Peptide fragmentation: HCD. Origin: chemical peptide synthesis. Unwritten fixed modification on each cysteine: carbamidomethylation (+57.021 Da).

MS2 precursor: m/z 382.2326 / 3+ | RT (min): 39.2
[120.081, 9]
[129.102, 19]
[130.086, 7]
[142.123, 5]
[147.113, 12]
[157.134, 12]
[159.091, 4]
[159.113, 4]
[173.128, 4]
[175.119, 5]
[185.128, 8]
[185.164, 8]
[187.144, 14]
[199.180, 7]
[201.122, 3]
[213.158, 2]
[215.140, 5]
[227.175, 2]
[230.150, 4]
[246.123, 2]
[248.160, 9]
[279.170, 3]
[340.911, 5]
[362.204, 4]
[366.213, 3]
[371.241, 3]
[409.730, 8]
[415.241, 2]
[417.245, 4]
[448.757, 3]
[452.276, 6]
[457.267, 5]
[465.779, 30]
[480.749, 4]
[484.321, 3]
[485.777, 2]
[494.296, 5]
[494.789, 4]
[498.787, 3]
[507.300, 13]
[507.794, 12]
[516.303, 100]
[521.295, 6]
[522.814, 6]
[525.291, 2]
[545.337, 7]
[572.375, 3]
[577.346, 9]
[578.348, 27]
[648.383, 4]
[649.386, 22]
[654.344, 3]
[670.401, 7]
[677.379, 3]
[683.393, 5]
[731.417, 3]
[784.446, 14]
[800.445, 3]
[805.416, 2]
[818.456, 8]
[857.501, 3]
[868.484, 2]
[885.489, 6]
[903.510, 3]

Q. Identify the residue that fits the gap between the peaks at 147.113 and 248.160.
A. The spacing of 101.047 matches threonine (T), whose residue mass is 101.048.

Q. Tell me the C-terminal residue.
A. Lysine, K.

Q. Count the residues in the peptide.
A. A total of 9 residues.

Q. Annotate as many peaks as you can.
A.
ion	m/z
y1-18	129.102
y1-17	130.086
y1	147.113
immonium W	159.091
a2	187.144
b2	215.140
y2-18	230.150
y2	248.160
y3	362.204
internal-TLR	371.241
y7-17(2+)	457.267
y7(2+)	465.779
b4	484.321
y8-18(2+)	507.300
y8-17(2+)	507.794
y8(2+)	516.303
y6-17	800.445

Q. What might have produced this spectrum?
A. {"ITLRLWNTK": "secure, 99%"}

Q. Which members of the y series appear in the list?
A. y1, y2, y3, y7 and y8.